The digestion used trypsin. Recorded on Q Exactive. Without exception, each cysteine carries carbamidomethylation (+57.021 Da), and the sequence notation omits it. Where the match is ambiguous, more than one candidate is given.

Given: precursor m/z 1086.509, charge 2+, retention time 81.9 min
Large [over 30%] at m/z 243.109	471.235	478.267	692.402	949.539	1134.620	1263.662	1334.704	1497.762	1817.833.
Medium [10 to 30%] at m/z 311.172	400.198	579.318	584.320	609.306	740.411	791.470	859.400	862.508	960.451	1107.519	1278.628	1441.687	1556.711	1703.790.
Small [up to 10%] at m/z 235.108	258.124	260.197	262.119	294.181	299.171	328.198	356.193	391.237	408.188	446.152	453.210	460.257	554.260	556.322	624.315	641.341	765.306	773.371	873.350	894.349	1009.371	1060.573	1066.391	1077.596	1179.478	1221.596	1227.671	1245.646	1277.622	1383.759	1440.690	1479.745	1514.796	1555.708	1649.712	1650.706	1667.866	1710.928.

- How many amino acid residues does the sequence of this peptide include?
  A total of 19 residues.

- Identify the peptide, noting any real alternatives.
  #1 GNAINFDYGLFTSYMPSFK 99%

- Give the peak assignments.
  y2 294.181
y4 478.267
y5 609.306
y7 859.400
y8 960.451
y9 1107.519
y9++ 554.260
y11 1277.622
y12 1440.690
y13 1555.708
b3 243.109
b4 356.193
y4-H2O 460.257
b5-NH3 453.210
a4 328.198
int. NAI 299.171

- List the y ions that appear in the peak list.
  y2, y4, y5, y7, y8, y9, y11, y12 and y13.